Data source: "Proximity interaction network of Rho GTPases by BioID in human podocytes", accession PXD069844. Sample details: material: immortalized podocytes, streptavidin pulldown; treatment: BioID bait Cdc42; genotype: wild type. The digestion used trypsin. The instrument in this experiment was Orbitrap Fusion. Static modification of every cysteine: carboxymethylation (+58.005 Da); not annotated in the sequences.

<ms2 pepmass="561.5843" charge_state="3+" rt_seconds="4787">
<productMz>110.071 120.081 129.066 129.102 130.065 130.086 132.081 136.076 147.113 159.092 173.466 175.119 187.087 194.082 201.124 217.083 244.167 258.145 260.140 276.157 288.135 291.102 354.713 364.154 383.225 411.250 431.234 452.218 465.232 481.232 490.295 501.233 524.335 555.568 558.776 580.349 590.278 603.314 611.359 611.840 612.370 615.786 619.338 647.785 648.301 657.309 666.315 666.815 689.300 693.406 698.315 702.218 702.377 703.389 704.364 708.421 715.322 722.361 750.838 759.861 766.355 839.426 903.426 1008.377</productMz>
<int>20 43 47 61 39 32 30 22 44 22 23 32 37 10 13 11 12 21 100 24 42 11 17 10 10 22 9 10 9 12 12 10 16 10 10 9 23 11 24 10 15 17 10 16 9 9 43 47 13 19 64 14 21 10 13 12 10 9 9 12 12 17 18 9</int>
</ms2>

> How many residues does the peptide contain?
The peptide is 13 residues long.

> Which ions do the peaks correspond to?
147.113  y1
276.157  y2
490.295  y4
619.338  y5
766.355  y6
903.426  y7
452.218  y7++
590.278  y9++
647.785  y10++
698.315  y11++
288.135  b2
129.102  y1-H2O
130.086  y1-NH3
258.145  y2-H2O
839.426  y7-CH4SO
615.786  y10-CH4SO++
666.315  y11-CH4SO++
689.300  y11-H2O++
260.140  a2
364.154  TDF internal
110.071  H immonium
120.081  F immonium
159.092  W immonium
666.815  y11-CH4SO++ isotope

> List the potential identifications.
TWTDFEHM[Oxidation]ETIEK (99%)